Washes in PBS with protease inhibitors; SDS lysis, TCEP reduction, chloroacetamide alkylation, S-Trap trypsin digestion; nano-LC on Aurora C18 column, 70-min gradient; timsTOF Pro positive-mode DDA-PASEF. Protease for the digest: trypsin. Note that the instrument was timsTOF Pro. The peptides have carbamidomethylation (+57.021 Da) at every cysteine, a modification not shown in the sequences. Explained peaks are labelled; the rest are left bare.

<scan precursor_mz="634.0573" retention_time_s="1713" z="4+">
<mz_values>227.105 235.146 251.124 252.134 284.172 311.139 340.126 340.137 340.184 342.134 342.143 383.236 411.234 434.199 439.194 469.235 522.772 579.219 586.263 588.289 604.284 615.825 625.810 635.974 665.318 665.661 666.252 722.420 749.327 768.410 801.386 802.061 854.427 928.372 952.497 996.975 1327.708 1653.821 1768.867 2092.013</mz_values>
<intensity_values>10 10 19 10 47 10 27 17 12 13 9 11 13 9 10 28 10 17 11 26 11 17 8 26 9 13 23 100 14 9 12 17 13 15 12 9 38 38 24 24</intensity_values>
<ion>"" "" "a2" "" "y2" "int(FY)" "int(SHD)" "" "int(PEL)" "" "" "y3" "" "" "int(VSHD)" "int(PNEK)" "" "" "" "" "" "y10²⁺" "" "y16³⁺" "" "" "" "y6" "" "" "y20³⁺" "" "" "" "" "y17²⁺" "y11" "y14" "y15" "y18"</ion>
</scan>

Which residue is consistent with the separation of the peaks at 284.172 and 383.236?
A gap of 99.064 fits valine (V), residue mass 99.068.

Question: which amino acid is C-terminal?
That is lysine (K).

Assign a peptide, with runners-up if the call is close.
MFYVSHDPNDPNEKHPELVHK
P(correct): 0.99

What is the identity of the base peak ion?
At m/z 722.420 the ion is y6, which denotes the last 6 residues (PELVHK), charge 1+.

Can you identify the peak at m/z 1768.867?
Identity of m/z 1768.867: y15 - the last 15 residues (DPNDPNEKHPELVHK), charge 1+.

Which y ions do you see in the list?
y2, y3, y6, y10, y11, y14, y15, y16, y17, y18 and y20.

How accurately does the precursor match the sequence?
m/z calculated: 634.0537. Resulting error: +5.7 ppm.